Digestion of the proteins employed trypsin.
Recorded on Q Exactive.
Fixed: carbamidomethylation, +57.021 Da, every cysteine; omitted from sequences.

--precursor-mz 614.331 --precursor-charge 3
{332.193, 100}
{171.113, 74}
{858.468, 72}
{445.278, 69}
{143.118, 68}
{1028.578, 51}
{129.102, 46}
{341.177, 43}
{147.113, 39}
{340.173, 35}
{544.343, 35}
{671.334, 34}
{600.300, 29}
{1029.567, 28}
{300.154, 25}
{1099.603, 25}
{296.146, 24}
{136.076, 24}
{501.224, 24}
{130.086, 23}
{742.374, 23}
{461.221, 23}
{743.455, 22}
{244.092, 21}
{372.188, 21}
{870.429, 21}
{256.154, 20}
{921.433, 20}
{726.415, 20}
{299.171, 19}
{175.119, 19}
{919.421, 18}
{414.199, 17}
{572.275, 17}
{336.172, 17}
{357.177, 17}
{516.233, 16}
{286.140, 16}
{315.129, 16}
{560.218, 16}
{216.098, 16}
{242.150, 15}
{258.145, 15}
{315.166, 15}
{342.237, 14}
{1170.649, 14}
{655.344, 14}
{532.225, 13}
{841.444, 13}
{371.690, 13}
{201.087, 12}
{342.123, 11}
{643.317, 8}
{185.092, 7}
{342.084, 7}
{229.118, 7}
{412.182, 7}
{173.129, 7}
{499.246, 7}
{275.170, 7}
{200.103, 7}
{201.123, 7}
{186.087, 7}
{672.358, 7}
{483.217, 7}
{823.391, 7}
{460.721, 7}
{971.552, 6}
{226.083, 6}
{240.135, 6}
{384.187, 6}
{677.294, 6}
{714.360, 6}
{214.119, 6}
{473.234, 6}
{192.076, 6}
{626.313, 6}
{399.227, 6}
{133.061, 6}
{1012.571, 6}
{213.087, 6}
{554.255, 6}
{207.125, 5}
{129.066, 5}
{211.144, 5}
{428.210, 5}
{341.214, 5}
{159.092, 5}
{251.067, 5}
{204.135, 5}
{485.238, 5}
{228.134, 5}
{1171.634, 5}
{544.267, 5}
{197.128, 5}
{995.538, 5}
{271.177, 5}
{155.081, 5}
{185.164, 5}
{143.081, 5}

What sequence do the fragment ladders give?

The precursor is at m/z 614.331, its charge is 3+, and its neutral mass is 1839.971 Da.

In the y series, reading runs from the C-terminus and begins at water plus a proton (19.018):
y1 147.113: +128.095 = K
y2 275.170: +128.057 = Q
y3 332.193: +57.023 = G
y4 445.278: +113.085 = L/I
y5 544.343: +99.065 = V
y ion 858.468: +314.125 = a mass that would fit Q + W
y ion 971.552: +113.084 = L/I
y ion 1028.578: +57.026 = G
y ion 1099.603: +71.025 = A
y ion 1170.649: +71.046 = A
Remaining mass between the last y ion and MH+: 670.33 = a gap that this step does not resolve

From the N-terminus, the b series, with one proton (1.007) as its origin:
b2 171.113: +170.106 = a mass that would fit A + V, or G + L/I
b3 300.154: +129.041 = E
b ion 501.224: +201.070 = a mass that would fit N + S
b ion 600.300: +99.076 = V
b ion 671.334: +71.034 = A
b ion 742.374: +71.040 = A
b ion 870.429: +128.055 = a mass that would fit Q, or A + G

What the steps support is [gap 170.106]E[gap 201.070]VAAAGL[gap 314.125]VLGQK; they leave the rest open. L is written for L/I.

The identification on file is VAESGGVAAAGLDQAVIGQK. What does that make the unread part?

- VA: calculated 170.106, observed 170.106
- SGG: calculated 201.075, observed 201.070
- DQA: calculated 314.123, observed 314.125
The whole peptide comes to 1839.969 Da, against 1839.971 measured.

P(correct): 0.99
Peak identities:
y1: 147.113
y2: 275.170
y3: 332.193
y4: 445.278
y5: 544.343
y8: 858.468
y9: 971.552
y10: 1028.578
y11: 1099.603
y12: 1170.649
b2: 171.113
b3: 300.154
b6: 501.224
b7: 600.300
b8: 671.334
b9: 742.374
b11: 870.429
y1-18: 129.102
y1-17: 130.086
y2-17: 258.145
y3-17: 315.166
y7-17: 726.415
y8-17: 841.444
b6-18: 483.217
a2: 143.118
a6: 473.234
internal-AG: 129.066
internal-AA: 143.081
internal-GQ: 186.087
internal-QA: 200.103
internal-AE: 201.087
internal-LD-28: 201.123
internal-GGV: 214.119
internal-DQ-28: 216.098
internal-GVA: 228.134
internal-LD: 229.118
internal-VAA: 242.150
internal-DQ: 244.092
internal-GLD: 286.140
internal-QAV: 299.171
internal-DQA: 315.129
internal-LDQ: 357.177
internal-GLDQ: 414.199
internal-LDQA: 428.210